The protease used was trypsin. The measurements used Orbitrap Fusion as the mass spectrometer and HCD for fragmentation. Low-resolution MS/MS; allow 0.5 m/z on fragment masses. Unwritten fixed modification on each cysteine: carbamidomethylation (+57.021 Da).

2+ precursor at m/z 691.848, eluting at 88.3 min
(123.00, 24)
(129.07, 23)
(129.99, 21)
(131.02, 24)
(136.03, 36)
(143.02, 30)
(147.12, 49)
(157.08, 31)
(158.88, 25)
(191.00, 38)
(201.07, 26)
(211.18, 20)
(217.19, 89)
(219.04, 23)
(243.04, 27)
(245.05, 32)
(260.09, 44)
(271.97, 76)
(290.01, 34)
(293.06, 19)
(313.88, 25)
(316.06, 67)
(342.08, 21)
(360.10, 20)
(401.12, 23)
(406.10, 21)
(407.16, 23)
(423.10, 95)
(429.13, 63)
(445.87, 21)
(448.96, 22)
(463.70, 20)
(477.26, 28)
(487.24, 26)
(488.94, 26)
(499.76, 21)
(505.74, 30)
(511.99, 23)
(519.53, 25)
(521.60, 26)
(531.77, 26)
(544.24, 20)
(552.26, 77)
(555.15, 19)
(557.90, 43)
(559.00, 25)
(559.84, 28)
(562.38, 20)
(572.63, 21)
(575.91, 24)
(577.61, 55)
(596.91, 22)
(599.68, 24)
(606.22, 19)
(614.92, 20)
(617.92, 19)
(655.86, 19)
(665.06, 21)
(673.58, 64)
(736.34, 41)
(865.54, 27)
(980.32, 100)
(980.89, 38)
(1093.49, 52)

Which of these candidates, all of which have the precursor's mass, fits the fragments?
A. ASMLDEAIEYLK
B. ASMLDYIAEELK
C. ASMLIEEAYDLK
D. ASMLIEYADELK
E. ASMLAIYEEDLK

Option A, ASMLDEAIEYLK. The b and y ion matches total 12 for A, 8 for B, 7 for C, 7 for D and 7 for E.

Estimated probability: 99%
Matched peaks: {"y1-H2O": 129.07, "a2": 131.02, "imm. Y": 136.03, "y1": 147.12, "b2": 158.88, "y2-NH3": 243.04, "y2": 260.09, "b3-H2O": 271.97, "b3": 290.01, "y3-NH3": 406.10, "y3": 423.10, "y4": 552.26, "y5": 665.06, "y6": 736.34, "y7": 865.54, "y8": 980.32, "y9": 1093.49}